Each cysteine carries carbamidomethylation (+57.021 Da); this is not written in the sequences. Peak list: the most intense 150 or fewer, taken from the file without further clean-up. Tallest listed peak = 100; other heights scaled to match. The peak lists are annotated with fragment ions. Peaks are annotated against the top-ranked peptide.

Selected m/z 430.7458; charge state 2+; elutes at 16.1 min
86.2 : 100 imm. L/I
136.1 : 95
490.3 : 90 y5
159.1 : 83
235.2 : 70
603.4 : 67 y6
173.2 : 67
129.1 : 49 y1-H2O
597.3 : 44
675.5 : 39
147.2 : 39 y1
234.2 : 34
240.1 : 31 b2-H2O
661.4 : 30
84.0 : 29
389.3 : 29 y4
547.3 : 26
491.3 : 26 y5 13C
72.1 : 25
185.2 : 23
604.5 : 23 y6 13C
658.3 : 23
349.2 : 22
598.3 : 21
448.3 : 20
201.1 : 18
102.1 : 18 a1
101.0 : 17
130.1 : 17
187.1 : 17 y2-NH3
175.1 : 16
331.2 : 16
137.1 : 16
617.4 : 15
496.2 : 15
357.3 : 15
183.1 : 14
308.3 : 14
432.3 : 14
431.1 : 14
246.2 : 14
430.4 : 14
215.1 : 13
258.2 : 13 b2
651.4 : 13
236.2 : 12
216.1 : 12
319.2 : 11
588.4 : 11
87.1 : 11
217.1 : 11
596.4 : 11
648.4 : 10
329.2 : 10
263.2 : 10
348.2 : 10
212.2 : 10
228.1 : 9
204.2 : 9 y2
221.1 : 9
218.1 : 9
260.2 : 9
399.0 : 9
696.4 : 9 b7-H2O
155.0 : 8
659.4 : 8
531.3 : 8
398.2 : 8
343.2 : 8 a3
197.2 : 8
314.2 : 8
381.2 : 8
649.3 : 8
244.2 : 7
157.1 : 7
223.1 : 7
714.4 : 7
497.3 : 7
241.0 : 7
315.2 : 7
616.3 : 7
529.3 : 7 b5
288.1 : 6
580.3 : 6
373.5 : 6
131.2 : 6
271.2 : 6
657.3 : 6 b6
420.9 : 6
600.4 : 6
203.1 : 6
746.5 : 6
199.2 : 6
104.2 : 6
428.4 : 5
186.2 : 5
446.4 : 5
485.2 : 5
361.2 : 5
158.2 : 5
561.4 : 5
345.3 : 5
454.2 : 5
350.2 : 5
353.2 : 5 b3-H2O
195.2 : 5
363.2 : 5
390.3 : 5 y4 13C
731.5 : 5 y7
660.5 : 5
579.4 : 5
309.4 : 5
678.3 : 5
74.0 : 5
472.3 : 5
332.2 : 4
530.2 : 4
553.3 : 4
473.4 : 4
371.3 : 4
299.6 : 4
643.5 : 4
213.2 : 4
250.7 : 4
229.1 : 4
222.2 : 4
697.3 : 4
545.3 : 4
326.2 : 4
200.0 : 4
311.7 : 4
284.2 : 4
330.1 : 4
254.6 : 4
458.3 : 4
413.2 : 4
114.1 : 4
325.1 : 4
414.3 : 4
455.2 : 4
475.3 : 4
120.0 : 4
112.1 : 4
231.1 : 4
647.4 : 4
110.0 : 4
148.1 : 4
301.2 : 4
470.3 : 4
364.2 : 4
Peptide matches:
1) EQLTGKGK - more likely than not
2) SVAVDTLR - less likely
Precursor neutral mass: 859.477 Da

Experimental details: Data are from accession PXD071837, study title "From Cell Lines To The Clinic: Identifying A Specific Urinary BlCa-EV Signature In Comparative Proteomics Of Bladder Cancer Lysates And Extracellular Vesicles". Taxon: Homo sapiens. Proteins were cut into peptides with trypsin. How were the spectra acquired? On Orbitrap Eclipse, using HCD. Fragment tolerance: 0.5 m/z.